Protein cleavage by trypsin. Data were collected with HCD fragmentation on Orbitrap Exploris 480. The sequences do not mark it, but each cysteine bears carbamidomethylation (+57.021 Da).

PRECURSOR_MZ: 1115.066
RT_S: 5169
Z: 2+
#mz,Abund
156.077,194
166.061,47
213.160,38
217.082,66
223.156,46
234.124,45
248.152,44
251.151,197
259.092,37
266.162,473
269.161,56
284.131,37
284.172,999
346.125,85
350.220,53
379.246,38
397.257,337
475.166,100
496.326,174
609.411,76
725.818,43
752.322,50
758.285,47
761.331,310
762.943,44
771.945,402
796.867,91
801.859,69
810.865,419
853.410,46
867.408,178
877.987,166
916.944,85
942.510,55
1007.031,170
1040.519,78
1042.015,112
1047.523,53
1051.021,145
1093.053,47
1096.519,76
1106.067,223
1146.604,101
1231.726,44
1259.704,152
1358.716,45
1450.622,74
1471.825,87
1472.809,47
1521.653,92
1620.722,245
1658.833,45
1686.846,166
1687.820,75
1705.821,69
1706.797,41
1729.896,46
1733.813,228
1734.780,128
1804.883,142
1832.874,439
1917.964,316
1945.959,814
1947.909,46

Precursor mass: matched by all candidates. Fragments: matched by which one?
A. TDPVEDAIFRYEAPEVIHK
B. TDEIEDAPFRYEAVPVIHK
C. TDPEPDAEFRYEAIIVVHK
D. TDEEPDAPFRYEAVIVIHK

D: TDEEPDAPFRYEAVIVIHK. A count of matched b and y ions gives 11 for A, 13 for B, 9 for C and 24 for D.

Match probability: 99%
Annotation: {"int(VI)": 213.16, "b2+": 217.08, "int(IH-CO)": 223.16, "int(IH)": 251.15, "int(EE)": 259.09, "y2-H2O+": 266.16, "y2+": 284.17, "b3+": 346.13, "int(VIH)": 350.22, "y3-H2O+": 379.25, "y3+": 397.26, "b4+": 475.17, "y4+": 496.33, "y5+": 609.41, "b12++": 725.82, "b13-H2O++": 752.32, "b7+": 758.29, "b13++": 761.33, "y13-H2O++": 762.94, "y13++": 771.95, "b14-H2O++": 801.86, "b14++": 810.87, "b15++": 867.41, "y15++": 877.99, "b16++": 916.94, "y16++": 942.51, "y17++": 1007.03, "b18++": 1042.02, "p-H2O++": 1106.07, "b12+": 1450.62, "b13+": 1521.65, "b14+": 1620.72, "a15+": 1705.82, "b15+": 1733.81, "a16+": 1804.88, "b16+": 1832.87, "a17+": 1917.96, "b17+": 1945.96}